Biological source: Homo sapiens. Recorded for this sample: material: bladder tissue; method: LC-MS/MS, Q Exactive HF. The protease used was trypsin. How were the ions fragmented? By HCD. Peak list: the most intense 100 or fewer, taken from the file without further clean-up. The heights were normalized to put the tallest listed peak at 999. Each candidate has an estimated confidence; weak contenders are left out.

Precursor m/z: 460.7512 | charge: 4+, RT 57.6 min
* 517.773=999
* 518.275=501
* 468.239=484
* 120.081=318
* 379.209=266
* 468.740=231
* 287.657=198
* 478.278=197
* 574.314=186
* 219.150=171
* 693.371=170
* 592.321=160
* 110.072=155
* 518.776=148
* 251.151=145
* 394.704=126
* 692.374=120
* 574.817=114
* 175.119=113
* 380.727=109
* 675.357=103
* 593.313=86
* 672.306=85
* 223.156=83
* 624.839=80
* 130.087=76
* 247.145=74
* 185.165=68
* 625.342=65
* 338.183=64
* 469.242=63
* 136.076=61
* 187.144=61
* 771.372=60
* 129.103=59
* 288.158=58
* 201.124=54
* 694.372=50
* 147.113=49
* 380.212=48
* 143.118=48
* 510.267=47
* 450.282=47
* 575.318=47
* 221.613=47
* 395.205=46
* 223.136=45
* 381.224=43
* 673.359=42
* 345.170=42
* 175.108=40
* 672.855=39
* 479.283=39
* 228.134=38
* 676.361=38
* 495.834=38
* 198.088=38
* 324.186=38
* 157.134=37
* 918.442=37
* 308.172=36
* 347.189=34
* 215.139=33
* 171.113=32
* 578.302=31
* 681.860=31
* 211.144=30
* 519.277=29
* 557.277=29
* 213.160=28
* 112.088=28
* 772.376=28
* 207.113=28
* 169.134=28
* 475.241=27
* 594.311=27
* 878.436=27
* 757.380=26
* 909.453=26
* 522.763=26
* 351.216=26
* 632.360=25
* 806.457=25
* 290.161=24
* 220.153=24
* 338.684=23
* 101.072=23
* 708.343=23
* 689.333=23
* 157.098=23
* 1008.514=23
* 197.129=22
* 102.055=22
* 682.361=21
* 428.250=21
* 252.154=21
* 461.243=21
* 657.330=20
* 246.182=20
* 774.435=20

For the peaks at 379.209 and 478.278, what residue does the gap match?
Peak-to-peak difference 99.069; matches valine (V), residue mass 99.068.

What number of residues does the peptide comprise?
Residues: 16.

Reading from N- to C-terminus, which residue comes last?
The residue is arginine (R).

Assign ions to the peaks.
y(1) at 175.119 | y(3)^2 at 223.136 | y(4)^2 at 287.657 | y(5) at 689.333 | y(5)^2 at 345.170 | y(6)^2 at 394.704 | y(7)^2 at 468.239 | y(8)^2 at 517.773 | y(10)^2 at 624.839 | y(11)^2 at 681.860 | b(2) at 251.151 | b(3) at 308.172 | b(4) at 379.209 | b(5) at 478.278 | b(6) at 592.321 | b(7) at 693.371 | b(7)^2 at 347.189 | b(8) at 806.457 | y(4)-17 at 557.277 | y(5)-17 at 672.306 | y(6)-17 at 771.372 | y(7)-17 at 918.442 | y(11)-18^2 at 672.855 | b(3)-18 at 290.161 | b(7)-18 at 675.357 | b(7)-18^2 at 338.183 | a(2) at 223.156 | a(4) at 351.216 | a(5) at 450.282 | int(LG-28) at 143.118 | int(LG) at 171.113 | int(IV-28) at 185.165 | int(TI-28) at 187.144 | int(TI-18) at 197.129 | int(IV) at 213.160 | int(TI) at 215.139 | int(VF-28) at 219.150 | int(GAV) at 228.134 | int(VF) at 247.145 | int(VNTI) at 428.250 | int(VFVD) at 461.243 | E immonium at 102.055 | H immonium at 110.072 | R-17 immonium at 112.088 | F immonium at 120.081 | int(VF-28) 13C at 220.153 | b(2) 13C at 252.154 | y(4)^2 13C at 288.158 | b(7)-18^2 13C at 338.684 | b(4) 13C at 380.212 | y(6)^2 13C at 395.205 | y(7)^2 13C at 468.740 | y(7)^2 13C2 at 469.242 | b(5) 13C at 479.283 | y(8)^2 13C at 518.275 | y(8)^2 13C2 at 518.776 | y(8)^2 13C3 at 519.277 | y(10)^2 13C at 625.342 | y(11)-18^2 13C at 673.359 | b(7)-18 13C at 676.361 | y(11)^2 13C at 682.361 | b(7) 13C at 694.372 | y(6)-17 13C at 772.376

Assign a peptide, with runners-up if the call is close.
{"HLGAVNTIVFVDENRR": "confident"}

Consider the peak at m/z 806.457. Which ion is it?
The peak at m/z 806.457 is the ion b(8), which here means the first 8 residues (HLGAVNTI), charge 1+.